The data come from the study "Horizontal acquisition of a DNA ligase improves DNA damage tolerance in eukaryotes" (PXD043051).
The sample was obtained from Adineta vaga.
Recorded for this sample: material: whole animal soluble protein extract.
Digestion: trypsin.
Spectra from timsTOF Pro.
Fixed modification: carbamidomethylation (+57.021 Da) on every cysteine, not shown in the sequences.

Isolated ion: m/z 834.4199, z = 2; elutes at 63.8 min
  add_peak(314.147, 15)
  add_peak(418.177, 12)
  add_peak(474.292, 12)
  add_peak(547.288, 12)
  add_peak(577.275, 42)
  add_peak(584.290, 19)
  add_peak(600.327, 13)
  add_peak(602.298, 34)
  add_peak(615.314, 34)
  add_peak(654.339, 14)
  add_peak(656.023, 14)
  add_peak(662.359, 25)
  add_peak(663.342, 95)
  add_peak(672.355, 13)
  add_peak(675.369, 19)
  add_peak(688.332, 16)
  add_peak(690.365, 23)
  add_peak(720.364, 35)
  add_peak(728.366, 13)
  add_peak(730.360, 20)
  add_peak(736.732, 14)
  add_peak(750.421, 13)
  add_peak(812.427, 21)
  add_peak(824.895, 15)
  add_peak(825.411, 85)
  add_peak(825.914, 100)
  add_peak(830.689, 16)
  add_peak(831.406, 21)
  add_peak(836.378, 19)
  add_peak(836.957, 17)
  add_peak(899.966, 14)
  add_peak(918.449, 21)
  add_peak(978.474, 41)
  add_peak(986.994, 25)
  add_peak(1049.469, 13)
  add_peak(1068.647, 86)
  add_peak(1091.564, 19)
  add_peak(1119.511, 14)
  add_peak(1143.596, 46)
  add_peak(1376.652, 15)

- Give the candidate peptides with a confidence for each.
  EVNPHLFTMATLTGH
Confidence: confident, 99%

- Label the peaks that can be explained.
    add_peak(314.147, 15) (y3)
  add_peak(418.177, 12) (?)
  add_peak(474.292, 12) (?)
  add_peak(547.288, 12) (?)
  add_peak(577.275, 42) (b5)
  add_peak(584.290, 19) (?)
  add_peak(600.327, 13) (?)
  add_peak(602.298, 34) (?)
  add_peak(615.314, 34) (?)
  add_peak(654.339, 14) (y12-H2O++)
  add_peak(656.023, 14) (?)
  add_peak(662.359, 25) (?)
  add_peak(663.342, 95) (y12++)
  add_peak(672.355, 13) (b6-H2O)
  add_peak(675.369, 19) (?)
  add_peak(688.332, 16) (?)
  add_peak(690.365, 23) (b6)
  add_peak(720.364, 35) (y13++)
  add_peak(728.366, 13) (b13++)
  add_peak(730.360, 20) (y7)
  add_peak(736.732, 14) (?)
  add_peak(750.421, 13) (?)
  add_peak(812.427, 21) (?)
  add_peak(824.895, 15) (?)
  add_peak(825.411, 85) (parent-H2O++)
  add_peak(825.914, 100) (parent-NH3++)
  add_peak(830.689, 16) (?)
  add_peak(831.406, 21) (y8)
  add_peak(836.378, 19) (?)
  add_peak(836.957, 17) (?)
  add_peak(899.966, 14) (?)
  add_peak(918.449, 21) (?)
  add_peak(978.474, 41) (y9)
  add_peak(986.994, 25) (?)
  add_peak(1049.469, 13) (?)
  add_peak(1068.647, 86) (?)
  add_peak(1091.564, 19) (y10)
  add_peak(1119.511, 14) (?)
  add_peak(1143.596, 46) (?)
  add_peak(1376.652, 15) (?)

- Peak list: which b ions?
  b5, b6 and b13.